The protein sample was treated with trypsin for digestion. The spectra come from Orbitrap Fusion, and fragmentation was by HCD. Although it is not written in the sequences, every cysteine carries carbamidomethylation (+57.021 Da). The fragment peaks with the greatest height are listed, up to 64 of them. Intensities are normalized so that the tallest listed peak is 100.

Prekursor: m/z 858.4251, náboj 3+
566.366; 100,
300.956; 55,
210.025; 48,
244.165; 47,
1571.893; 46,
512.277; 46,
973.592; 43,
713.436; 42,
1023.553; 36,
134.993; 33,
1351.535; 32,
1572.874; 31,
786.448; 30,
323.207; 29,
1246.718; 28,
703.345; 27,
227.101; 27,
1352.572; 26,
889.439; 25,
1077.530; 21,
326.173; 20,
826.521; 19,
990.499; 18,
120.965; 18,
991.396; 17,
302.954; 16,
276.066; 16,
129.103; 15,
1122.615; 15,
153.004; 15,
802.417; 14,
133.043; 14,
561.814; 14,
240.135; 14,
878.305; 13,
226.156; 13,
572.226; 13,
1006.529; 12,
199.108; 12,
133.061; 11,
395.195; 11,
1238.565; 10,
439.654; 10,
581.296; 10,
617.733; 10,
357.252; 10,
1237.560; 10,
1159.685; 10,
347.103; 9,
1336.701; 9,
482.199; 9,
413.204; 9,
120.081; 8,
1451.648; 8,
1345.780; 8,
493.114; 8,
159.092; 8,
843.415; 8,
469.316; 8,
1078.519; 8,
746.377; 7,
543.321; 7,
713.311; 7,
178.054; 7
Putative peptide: [+26.0157]-VNLKLDQADVVDCSTSVCGELPK, 0.80
Peak identities: y1-H2O at 129.10, imm(C(cam)) at 133.04, y2-H2O at 226.16, b2 at 240.14, y2 at 244.17, int CGE at 347.10, y3 at 357.25, int NLKL at 469.32, b9^2 at 512.28, y5 at 543.32, b10^2 at 561.81, y6 at 703.35, y7 at 802.42, y8 at 889.44, y9 at 990.50, b9-NH3 at 1006.53, b9 at 1023.55, y10 at 1077.53, b10 at 1122.62, y11 at 1237.56, y11 isotope at 1238.57, b12 at 1336.70, y12 at 1352.57, y13 at 1451.65